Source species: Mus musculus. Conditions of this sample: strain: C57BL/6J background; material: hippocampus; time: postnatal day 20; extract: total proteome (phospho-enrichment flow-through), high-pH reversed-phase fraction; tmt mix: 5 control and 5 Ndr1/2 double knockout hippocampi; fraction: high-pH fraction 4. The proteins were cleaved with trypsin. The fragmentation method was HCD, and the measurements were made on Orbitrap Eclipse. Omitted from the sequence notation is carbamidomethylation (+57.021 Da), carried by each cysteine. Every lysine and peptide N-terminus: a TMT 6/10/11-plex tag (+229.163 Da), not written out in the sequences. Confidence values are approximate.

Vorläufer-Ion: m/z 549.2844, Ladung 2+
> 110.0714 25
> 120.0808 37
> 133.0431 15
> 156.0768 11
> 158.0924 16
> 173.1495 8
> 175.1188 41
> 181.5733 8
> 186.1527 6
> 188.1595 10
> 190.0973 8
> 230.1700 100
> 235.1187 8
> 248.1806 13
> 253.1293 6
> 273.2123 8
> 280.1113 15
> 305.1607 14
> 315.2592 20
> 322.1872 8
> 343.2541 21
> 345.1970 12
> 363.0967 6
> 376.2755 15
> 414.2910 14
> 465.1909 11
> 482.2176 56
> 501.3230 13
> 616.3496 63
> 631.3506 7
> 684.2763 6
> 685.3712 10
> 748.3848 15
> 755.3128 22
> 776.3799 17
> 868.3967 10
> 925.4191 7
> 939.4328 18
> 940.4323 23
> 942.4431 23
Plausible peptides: {"IASDCFR": "99%"}
Modifications: only the fixed ones
Theoretical neutral mass: 1096.5538 Da
Intensity explained: 67%
Cleavages seen: 6 of 6
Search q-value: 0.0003
Precursor neutral mass: 1096.554 Da
Residues whose order the peaks leave open: none
Peak identities: 175.1188 (y1) | 322.1872 (y2) | 482.2176 (y3) | 684.2763 (y5) | 755.3128 (y6) | 343.2541 (b1) | 414.2910 (b2) | 501.3230 (b3) | 616.3496 (b4) | 776.3799 (b5) | 158.0924 (y1-NH3) | 305.1607 (y2-NH3) | 465.1909 (y3-NH3) | 315.2592 (a1) | 748.3848 (a5) | 363.0967 (internal SDC) | 120.0808 (immonium F) | 133.0431 (immonium C(cam)) | 230.1700 (whole tag)